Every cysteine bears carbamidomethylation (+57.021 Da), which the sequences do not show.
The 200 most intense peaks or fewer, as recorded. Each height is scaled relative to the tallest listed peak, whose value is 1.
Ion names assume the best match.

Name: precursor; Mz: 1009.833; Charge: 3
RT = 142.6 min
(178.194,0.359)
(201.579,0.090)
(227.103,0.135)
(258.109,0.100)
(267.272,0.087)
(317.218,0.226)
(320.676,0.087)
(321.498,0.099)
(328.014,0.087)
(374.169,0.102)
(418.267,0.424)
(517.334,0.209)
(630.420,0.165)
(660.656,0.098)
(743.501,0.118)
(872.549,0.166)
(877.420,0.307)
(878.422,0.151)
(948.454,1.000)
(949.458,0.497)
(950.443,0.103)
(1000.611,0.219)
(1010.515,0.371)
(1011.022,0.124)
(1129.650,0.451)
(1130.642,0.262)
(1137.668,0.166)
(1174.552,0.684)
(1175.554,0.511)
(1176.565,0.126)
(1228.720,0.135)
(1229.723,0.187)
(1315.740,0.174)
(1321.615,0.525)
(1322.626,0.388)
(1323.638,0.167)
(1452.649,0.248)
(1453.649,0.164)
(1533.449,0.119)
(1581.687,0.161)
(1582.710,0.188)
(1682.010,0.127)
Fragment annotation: internal-PE at 227.103, internal-EQ at 258.109, y3 at 317.218, internal-PEF at 374.169, y4 at 418.267, y5 at 517.334, y6 at 630.420, y7 at 743.501, y8 at 872.549, b8 at 877.420, b8 isotope at 878.422, b9 at 948.454, b9 isotope at 949.458, y9 at 1000.611, y10 at 1129.650, b11 at 1174.552, b11 isotope at 1175.554, b11 2nd isotope at 1176.565, y11 at 1228.720, y11 isotope at 1229.723, y12 at 1315.740, b12 at 1321.615, b12 isotope at 1322.626, b12 2nd isotope at 1323.638, b13 at 1452.649, b13 isotope at 1453.649, b14 at 1581.687
Proposed sequence: [Gln->pyro-Glu]-QFAPIHAEAPEFMEMSVEQEILVTGIK
Chance of being right: 99%
Theoretical neutral mass: 3026.4769 Da
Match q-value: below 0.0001
Protein: ATP synthase F(1) complex subunit beta, mitochondrial (ATP5F1B, P06576)
Organism: Homo sapiens
Measured neutral mass: 3026.477 Da

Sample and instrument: The sample was obtained from Homo sapiens. Sample conditions: material: retinal pigment epithelium, organelle-enriched fraction; clinical group: early AMD (Minnesota Grading System stage 2). Enzymatic digestion was performed using trypsin. The instrument used was Orbitrap Fusion Lumos.